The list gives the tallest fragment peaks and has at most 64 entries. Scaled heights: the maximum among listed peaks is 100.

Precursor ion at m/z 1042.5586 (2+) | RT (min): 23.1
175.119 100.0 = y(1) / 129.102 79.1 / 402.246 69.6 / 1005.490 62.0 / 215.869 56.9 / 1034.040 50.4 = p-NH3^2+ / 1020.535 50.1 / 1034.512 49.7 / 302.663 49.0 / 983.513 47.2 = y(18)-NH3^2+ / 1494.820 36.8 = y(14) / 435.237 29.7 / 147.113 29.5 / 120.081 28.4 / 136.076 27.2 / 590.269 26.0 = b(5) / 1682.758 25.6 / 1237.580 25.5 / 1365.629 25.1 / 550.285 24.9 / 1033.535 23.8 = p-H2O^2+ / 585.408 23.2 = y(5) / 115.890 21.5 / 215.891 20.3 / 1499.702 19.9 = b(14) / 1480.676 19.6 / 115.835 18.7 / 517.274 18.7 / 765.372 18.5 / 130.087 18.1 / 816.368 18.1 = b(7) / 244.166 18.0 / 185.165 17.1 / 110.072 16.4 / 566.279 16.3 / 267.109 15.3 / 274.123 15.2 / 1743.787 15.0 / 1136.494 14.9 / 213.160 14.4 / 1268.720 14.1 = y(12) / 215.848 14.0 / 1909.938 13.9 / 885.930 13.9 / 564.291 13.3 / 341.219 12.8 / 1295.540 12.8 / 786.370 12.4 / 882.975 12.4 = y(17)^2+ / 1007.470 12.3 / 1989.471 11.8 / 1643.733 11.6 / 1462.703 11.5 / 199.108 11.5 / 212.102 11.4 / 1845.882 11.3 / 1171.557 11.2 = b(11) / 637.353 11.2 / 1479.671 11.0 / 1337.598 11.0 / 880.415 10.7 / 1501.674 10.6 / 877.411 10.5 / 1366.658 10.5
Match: TW[Dioxidation]GGRPENVAAAQEALLLR
ID confidence: 0.40
Also possible: none of these [0.60]

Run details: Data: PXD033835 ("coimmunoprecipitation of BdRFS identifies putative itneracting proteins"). Sample: Brachypodium distachyon. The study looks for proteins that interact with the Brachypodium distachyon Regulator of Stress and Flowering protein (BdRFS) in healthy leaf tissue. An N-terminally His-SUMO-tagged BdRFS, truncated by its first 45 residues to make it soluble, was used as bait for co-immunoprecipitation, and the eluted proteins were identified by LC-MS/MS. Sample details: material: leaf; health: healthy; extract: co-immunoprecipitation eluate, in-gel trypsin digest. Cleaved with trypsin. Setup: Q Exactive HF, HCD.